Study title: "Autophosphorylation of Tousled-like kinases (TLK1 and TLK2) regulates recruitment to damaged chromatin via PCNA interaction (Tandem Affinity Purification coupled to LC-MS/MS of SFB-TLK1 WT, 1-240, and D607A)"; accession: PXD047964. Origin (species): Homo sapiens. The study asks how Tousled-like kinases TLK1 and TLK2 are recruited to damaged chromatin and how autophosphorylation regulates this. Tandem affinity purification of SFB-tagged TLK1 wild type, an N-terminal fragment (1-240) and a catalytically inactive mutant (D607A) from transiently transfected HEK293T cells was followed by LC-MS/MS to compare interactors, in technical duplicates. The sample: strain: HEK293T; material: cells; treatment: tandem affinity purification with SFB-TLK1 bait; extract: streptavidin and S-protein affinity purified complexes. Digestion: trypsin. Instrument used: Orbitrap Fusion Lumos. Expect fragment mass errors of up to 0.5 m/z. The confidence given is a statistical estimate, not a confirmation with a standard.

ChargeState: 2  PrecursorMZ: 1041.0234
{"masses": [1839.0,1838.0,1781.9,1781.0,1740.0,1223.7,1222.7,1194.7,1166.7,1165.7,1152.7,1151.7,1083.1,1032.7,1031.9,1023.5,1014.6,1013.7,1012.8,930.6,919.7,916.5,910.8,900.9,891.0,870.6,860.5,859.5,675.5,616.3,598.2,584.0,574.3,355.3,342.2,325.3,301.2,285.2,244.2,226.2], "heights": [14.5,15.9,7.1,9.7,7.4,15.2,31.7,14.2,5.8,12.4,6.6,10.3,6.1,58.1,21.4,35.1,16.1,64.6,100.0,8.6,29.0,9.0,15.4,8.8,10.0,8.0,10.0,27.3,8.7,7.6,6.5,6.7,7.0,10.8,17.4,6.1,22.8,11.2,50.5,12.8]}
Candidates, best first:
1. RK(+57.02)PPTANNSQAPSTNSEPK 0.40
Peak annotations: 244.2 y_2 | 574.3 y_5 | 675.5 y_6 | 859.5 y_8 | 930.6 y_9 | 1740.0 y_17 | 870.6 y_17++ | 342.2 b_2 | 1023.5 b_9 | 1151.7 b_10 | 1222.7 b_11 | 1838.0 b_17 | 919.7 b_17++ | 226.2 y_2-H2O | 355.3 y_3-H2O | 325.3 b_2-NH3 | 1194.7 a_11 | 1031.9 p-H2O++ | 860.5 y_8 iso1 | 1152.7 b_10 iso1 | 1223.7 b_11 iso1 | 1839.0 b_17 iso1